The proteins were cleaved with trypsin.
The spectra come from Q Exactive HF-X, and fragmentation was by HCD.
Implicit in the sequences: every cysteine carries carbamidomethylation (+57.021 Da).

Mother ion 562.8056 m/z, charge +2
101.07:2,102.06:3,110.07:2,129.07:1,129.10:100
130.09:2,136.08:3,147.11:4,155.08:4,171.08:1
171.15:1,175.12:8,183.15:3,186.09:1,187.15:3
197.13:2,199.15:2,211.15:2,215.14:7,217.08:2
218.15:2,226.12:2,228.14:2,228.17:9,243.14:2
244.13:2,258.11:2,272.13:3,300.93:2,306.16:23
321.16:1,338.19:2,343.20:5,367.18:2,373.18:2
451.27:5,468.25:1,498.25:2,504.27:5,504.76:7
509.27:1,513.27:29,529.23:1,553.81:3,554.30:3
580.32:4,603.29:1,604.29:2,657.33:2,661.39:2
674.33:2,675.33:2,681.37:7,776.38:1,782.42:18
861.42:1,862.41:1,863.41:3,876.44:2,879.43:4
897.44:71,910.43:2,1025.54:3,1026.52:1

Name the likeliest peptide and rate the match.
VKDTTELYR (prob. 99%)

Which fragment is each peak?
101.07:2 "unknown",102.06:3 "E immonium",110.07:2 "unknown",129.07:1 "unknown",129.10:100 "unknown"
130.09:2 "unknown",136.08:3 "Y immonium",147.11:4 "unknown",155.08:4 "unknown",171.08:1 "unknown"
171.15:1 "unknown",175.12:8 "y1",183.15:3 "unknown",186.09:1 "unknown",187.15:3 "unknown"
197.13:2 "unknown",199.15:2 "unknown",211.15:2 "b2-NH3",215.14:7 "EL-CO internal",217.08:2 "DT internal"
218.15:2 "unknown",226.12:2 "unknown",228.14:2 "unknown",228.17:9 "b2",243.14:2 "EL internal"
244.13:2 "KD internal",258.11:2 "unknown",272.13:3 "unknown",300.93:2 "unknown",306.16:23 "unknown"
321.16:1 "y2-NH3",338.19:2 "y2",343.20:5 "b3",367.18:2 "unknown",373.18:2 "unknown"
451.27:5 "y3",468.25:1 "unknown",498.25:2 "unknown",504.27:5 "y8-H2O²⁺",504.76:7 "y8-NH3²⁺"
509.27:1 "unknown",513.27:29 "y8²⁺",529.23:1 "unknown",553.81:3 "precursor-H2O²⁺",554.30:3 "precursor-NH3²⁺"
580.32:4 "y4",603.29:1 "unknown",604.29:2 "unknown",657.33:2 "unknown",661.39:2 "unknown"
674.33:2 "unknown",675.33:2 "unknown",681.37:7 "y5",776.38:1 "unknown",782.42:18 "y6"
861.42:1 "unknown",862.41:1 "unknown",863.41:3 "unknown",876.44:2 "unknown",879.43:4 "y7-H2O"
897.44:71 "y7",910.43:2 "unknown",1025.54:3 "y8",1026.52:1 "unknown"

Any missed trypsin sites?
1, on the C-terminal side of K2.